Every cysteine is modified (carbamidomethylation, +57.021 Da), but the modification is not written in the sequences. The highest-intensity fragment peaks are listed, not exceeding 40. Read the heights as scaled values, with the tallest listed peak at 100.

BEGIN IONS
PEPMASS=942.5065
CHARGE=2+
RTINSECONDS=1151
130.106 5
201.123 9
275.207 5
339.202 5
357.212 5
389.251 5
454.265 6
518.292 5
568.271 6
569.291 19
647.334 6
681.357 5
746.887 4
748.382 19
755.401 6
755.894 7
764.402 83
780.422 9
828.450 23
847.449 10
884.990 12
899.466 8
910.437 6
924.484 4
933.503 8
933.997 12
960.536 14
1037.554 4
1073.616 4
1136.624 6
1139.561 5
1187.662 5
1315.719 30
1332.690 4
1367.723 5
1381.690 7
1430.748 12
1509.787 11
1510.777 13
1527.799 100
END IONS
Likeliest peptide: DLKPN(+0.98)GANILVTEENKK, probability 99%
Formula: C81H138N22O29; Precursor error: -0.8 ppm; Matched intensity: 89%; Precursor neutral mass: 1882.998 Da; Order taken from the database: G6-A7
Labelled peaks: 201.123 (a(2)) | 275.207 (y(2)) | 339.202 (b(3)-H2O) | 357.212 (b(3)) | 389.251 (y(3)) | 454.265 (b(4)) | 518.292 (y(4)) | 568.271 (internal-PN(+0.98)GANI) | 569.291 (b(5)) | 647.334 (y(5)) | 748.382 (y(6)) | 755.401 (y(14)-H2O++) | 755.894 (y(14)-NH3++) | 764.402 (y(14)++) | 828.450 (y(15)++) | 847.449 (y(7)) | 884.990 (y(16)++) | 924.484 (b(9)) | 933.503 (precursor-H2O++) | 933.997 (precursor-NH3++) | 960.536 (y(8)) | 1037.554 (b(10)) | 1073.616 (y(9)) | 1136.624 (b(11)) | 1187.662 (y(10)) | 1315.719 (y(12)) | 1430.748 (y(13)) | 1509.787 (y(14)-H2O) | 1510.777 (y(14)-NH3) | 1527.799 (y(14))

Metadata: The origin of the sample is Homo sapiens. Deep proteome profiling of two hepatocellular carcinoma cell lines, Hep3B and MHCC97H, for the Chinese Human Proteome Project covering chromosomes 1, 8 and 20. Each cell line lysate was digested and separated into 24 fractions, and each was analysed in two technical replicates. Sample details: run type: fraction series; strain: MHCC97H; material: cells; health: hepatocellular carcinoma; method: Q Exactive, data-dependent LC-MS/MS; fraction: fraction 23. Which fragmentation method? HCD.